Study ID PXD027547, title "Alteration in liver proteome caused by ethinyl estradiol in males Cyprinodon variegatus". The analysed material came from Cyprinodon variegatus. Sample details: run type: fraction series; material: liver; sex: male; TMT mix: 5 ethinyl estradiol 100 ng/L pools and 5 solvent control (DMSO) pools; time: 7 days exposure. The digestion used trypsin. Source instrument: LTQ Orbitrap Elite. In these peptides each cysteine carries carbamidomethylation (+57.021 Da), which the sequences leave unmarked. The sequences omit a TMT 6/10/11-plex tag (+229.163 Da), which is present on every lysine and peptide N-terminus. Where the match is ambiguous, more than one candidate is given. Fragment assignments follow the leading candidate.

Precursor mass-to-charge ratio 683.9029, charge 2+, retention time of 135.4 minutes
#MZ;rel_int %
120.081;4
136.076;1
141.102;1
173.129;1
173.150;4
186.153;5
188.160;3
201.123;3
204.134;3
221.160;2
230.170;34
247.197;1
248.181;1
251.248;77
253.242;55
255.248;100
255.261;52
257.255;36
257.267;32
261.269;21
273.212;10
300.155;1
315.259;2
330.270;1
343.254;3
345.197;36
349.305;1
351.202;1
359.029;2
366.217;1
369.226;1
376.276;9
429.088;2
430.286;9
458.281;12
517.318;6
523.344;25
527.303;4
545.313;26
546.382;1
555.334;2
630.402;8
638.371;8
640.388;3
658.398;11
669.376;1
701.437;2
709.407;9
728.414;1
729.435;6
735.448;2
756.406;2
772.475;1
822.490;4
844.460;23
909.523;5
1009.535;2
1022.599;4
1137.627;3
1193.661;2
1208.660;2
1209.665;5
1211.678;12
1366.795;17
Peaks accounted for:
mz,ion
376.276,y1 +K
523.344,y2 +F
638.371,y3 +D
709.407,y4 +A
822.490,y5 +L
909.523,y6 +S
1022.599,y7 +L
345.197,b1 +D
458.281,b2 +L
545.313,b3 +S
658.398,b4 +L
729.435,b5 +A
844.460,b6 +D
527.303,b3-H2O
640.388,b4-H2O
430.286,a2
517.318,a3
630.402,a4
701.437,a5
1366.795,parent
300.155,internal-LAD
120.081,imm. F
230.170,intact tag
Match: DLSLADFK
Probability correct: 99%
Modified residues: only the fixed ones
Mass error: +0.2 ppm
Cleavages seen: 7 of 7
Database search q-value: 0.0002
Protein: Thioredoxin-dependent peroxide reductase, mitochondrial (A0A3Q2GBR6)
Protein's organism: Cyprinodon variegatus
Precursor neutral mass: 1365.791 Da